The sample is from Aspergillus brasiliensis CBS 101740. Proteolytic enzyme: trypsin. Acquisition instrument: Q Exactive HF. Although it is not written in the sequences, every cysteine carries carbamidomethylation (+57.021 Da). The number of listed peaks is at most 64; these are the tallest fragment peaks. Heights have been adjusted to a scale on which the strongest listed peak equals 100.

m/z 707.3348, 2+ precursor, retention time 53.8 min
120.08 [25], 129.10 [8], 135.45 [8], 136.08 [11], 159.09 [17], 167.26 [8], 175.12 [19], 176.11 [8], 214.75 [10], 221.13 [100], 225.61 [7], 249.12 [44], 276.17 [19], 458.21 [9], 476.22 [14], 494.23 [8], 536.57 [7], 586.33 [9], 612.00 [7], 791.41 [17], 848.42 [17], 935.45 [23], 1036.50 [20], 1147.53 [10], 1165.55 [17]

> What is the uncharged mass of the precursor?
Neutral mass = 2 × (m/z − 1.00728) = 1412.655 Da.

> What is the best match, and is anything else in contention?
* TFETSGPSLW[+31.9898]TR - good, 90%

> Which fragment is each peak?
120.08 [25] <imm(F)>, 129.10 [8] <unassigned>, 135.45 [8] <unassigned>, 136.08 [11] <unassigned>, 159.09 [17] <imm(W)>, 167.26 [8] <unassigned>, 175.12 [19] <y1>, 176.11 [8] <unassigned>, 214.75 [10] <unassigned>, 221.13 [100] <a2>, 225.61 [7] <unassigned>, 249.12 [44] <b2>, 276.17 [19] <y2>, 458.21 [9] <unassigned>, 476.22 [14] <y3-H2O>, 494.23 [8] <y3>, 536.57 [7] <unassigned>, 586.33 [9] <unassigned>, 612.00 [7] <unassigned>, 791.41 [17] <y6>, 848.42 [17] <y7>, 935.45 [23] <y8>, 1036.50 [20] <y9>, 1147.53 [10] <y10-H2O>, 1165.55 [17] <y10>

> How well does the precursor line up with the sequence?
Against the calculated m/z of 707.3359, the error is -1.5 ppm.